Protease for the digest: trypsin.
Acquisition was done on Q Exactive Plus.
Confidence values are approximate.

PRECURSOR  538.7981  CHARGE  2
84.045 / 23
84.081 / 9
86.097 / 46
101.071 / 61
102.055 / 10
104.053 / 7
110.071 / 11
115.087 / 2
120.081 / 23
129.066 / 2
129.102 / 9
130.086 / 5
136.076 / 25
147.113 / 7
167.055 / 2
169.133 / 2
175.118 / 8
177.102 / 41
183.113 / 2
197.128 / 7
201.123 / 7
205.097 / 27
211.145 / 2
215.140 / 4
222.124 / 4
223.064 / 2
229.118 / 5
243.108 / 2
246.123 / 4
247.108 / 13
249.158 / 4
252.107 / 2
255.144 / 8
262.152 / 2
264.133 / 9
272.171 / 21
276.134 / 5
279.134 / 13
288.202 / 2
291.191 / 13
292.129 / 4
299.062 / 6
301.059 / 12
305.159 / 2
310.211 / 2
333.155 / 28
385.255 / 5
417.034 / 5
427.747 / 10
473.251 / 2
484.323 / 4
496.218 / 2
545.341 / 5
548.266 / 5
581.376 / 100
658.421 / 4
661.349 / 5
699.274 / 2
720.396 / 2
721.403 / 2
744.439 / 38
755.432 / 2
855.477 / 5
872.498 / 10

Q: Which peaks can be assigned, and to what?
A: y1 at 175.118; y2 at 272.171; y3 at 385.255; y4 at 484.323; y5 at 581.376; y5++ at 291.191; y6 at 744.439; y7 at 872.498; b2 at 205.097; b3 at 333.155; b4 at 496.218; y2-NH3 at 255.144; y7-NH3 at 855.477; a2 at 177.102; a3 at 305.159; internal-PV-CO at 169.133; internal-PV at 197.128; internal-IP at 211.145; internal-QY-CO at 264.133; internal-FQ at 276.134; internal-QY at 292.129; internal-PVI at 310.211; immonium Q-NH3 at 84.045; immonium L/I at 86.097; immonium Q at 101.071; immonium F at 120.081; immonium Y at 136.076

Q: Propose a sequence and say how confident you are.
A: GFQYPVIPR (confidence 99%)

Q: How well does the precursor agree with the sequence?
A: We calculate m/z 538.7980, so the error is +0.2 ppm.